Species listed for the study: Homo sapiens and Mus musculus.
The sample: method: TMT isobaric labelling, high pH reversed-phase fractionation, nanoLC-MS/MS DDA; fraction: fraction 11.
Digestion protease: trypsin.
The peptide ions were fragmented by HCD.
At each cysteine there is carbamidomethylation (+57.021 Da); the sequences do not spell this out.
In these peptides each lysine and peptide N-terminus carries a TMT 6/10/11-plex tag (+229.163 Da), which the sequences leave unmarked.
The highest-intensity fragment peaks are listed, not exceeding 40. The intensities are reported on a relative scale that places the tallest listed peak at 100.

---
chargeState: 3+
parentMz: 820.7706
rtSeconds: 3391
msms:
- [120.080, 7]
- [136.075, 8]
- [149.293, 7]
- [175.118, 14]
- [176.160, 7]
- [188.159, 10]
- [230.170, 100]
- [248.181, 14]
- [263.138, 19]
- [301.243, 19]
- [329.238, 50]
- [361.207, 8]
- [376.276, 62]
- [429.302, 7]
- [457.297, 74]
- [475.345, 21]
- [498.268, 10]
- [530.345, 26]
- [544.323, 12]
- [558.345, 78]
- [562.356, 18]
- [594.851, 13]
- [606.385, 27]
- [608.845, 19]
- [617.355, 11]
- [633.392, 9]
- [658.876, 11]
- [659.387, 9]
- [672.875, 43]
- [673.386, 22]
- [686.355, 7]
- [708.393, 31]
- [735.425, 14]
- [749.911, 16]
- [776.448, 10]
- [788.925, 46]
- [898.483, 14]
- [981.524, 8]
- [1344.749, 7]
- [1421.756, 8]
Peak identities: 136.075 = imm. Y, 230.170 = whole tag, 376.276 = y1, 475.345 = y2, 544.323 = b5++, 606.385 = y3, 608.845 = b6++, 672.875 = b7++, 708.393 = b8++, 735.425 = y4, 898.483 = y5, 981.524 = y6-CH4SO, 1344.749 = b7
Peptide: KLEEEEQAM(ox)YEMVK
Assignment confidence: 0.99
Other possibilities: none close
PTMs: oxidation on M9 | Formula: C99[13C]12H181N20[15N]3O34S2 | Cleavages seen: 9 of 13 | Residues the ladder does not order: K1-E5